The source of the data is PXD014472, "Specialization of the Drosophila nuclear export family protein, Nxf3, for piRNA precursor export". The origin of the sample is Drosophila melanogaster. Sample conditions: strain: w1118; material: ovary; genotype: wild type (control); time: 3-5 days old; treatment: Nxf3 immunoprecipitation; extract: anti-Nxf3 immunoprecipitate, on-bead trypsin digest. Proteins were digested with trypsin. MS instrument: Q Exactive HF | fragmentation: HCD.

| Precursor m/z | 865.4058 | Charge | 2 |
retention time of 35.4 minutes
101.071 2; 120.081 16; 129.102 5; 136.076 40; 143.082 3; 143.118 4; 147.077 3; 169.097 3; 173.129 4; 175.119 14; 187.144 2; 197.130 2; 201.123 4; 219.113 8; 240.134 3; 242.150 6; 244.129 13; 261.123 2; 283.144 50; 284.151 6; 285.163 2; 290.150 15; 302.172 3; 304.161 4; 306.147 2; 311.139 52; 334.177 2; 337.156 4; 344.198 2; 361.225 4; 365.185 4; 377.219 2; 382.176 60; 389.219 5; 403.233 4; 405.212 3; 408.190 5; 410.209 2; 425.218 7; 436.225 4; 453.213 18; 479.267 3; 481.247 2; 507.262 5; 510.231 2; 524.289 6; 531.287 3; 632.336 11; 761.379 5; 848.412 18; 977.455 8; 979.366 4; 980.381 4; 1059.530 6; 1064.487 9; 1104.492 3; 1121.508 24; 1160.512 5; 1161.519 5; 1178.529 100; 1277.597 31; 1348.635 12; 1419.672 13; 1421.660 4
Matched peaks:
- y1 +R, 175.12
- y2 +E, 304.16
- y3 +V, 403.23
- y4 +Q, 531.29
- y5 +T, 632.34
- y6 +E, 761.38
- y7 +S, 848.41
- y8 +E, 977.46
- y9 +S, 1064.49
- y10 +G, 1121.51
- y11 +G, 1178.53
- y12 +V, 1277.60
- y13 +A, 1348.64
- y14 +A, 1419.67
- b2 +YF, 311.14
- b3 +A, 382.18
- b4 +A, 453.21
- y11-H2O, 1160.51
- a2, 283.14
- a4, 425.22
- AA internal, 143.08
- FA internal, 219.11
- AAV internal, 242.15
- FAA internal, 290.15
- FAAV internal, 389.22
- Q immonium, 101.07
- F immonium, 120.08
- Y immonium, 136.08
- y11-H2O 13C, 1161.52
Putative peptide: YFAAVGGSESETQVER, 0.99
Error: +0.9 ppm; Intensity explained: 81%; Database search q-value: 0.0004; Measured neutral mass: 1728.797 Da; Order not shown by the fragments: Y1-F2